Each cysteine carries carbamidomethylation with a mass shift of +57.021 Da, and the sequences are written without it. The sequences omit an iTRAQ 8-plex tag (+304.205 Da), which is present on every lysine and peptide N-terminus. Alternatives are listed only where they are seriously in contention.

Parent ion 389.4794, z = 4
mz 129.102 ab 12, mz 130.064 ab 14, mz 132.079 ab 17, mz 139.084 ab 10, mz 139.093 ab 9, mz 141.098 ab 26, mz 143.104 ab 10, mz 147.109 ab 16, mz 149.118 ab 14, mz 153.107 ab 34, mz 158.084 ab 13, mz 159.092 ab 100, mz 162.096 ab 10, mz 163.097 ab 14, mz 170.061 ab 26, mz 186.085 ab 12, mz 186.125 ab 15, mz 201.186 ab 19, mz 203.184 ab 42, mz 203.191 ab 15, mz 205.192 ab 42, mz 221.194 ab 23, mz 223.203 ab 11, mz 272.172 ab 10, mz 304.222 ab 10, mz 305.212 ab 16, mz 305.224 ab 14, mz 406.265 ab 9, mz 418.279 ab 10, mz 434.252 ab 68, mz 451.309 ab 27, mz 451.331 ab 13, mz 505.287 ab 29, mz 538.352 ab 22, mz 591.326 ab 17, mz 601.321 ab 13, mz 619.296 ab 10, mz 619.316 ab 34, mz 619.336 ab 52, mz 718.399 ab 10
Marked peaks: 451.31 y1, 538.35 y2, 434.25 b1, 505.29 b2, 619.34 b3, 718.40 b4, 601.32 b3-18, 406.27 a1, 591.33 a3, 159.09 Imm-W, 305.21 cleaved tag
Assignment: EANVIWSK 0.98
Formula: C57[13C]14H115N17[15N]2O19 | Calculated mass: 1553.9027 Da | Mass error: -9.1 ppm | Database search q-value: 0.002 | Species: Felis catus | Measured neutral mass: 1553.888 Da

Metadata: In terms of species, the sample is from Felis catus. The sample: time: 7 days post-infection. The enzyme used for digestion was trypsin. Recorded on TripleTOF 5600.